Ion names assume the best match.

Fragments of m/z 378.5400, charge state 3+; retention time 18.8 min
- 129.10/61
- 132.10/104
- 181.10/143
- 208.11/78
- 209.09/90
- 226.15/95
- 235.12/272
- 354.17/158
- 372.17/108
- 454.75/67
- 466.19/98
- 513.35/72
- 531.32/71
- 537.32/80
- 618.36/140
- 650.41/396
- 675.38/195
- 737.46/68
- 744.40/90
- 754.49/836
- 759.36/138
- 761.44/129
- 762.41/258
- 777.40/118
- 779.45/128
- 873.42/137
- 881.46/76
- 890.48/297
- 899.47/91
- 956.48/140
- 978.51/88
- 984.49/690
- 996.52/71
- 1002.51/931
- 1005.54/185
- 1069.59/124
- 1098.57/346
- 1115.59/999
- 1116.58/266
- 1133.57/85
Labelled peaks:
132.10  y1
513.35  y4
650.41  y5
779.45  y6
454.75  y7²⁺
1005.54  y8
1002.51  b8
761.44  y6-H2O
890.48  y7-H2O
208.11  b2-H2O
209.09  b2-NH3
466.19  b4-H2O
984.49  b8-H2O
226.15  int(PK)
Rank 1: QPEEHRPKI
Match confidence: 99%
Modifications: none | Calculated monoisotopic mass: 1132.5989 Da | Bond coverage: 6 of 8 | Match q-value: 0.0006 | Source protein: RNA-binding protein 25 (RBM25, P49756) | Residues: 658-666
Looks chimeric with: HPHSGSGRSVL/3 at m/z 378.53, with b2 235.12, y5 531.32, y6 618.36, y7 675.38, y8 762.41, y9 899.47, y10 996.52

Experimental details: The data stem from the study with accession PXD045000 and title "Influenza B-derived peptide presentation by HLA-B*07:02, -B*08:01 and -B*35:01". The sample material stems from Homo sapiens. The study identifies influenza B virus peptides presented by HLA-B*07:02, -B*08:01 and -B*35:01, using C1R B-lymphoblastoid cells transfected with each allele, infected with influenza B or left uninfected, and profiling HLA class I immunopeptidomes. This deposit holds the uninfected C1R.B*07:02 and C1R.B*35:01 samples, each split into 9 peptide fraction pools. The samples were not digested with a protease. The spectra were recorded on Q Exactive.